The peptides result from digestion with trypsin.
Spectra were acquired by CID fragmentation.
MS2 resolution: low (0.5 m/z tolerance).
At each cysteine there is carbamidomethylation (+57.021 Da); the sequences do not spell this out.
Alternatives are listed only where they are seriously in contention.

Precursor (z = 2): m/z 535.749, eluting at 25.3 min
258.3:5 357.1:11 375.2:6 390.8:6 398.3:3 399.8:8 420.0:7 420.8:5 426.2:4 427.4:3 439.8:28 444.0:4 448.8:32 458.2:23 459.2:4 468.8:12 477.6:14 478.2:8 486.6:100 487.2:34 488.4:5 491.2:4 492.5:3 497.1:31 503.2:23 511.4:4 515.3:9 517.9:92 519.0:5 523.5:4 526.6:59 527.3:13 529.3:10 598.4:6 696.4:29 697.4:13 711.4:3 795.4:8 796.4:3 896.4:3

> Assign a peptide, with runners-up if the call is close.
{"SSTVS(+79.97)APVSR": "98%"}

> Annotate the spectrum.
| m/z | ion |
|---|---|
| 357.1 | b4-H2O |
| 375.2 | b4 |
| 398.3 | y7++ |
| 439.8 | y8-H2O++ |
| 448.8 | y8++ |
| 458.2 | y4 |
| 459.2 | y4 13C |
| 486.6 | p-H3PO4++ |
| 511.4 | y5-H2O |
| 515.3 | b6-H3PO4 |
| 526.6 | p-H2O++ |
| 529.3 | y5 |
| 598.4 | y6-H3PO4 |
| 696.4 | y6 |
| 711.4 | b8-H3PO4 |
| 795.4 | y7 |
| 796.4 | y7 13C |

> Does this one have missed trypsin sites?
No missed cleavages.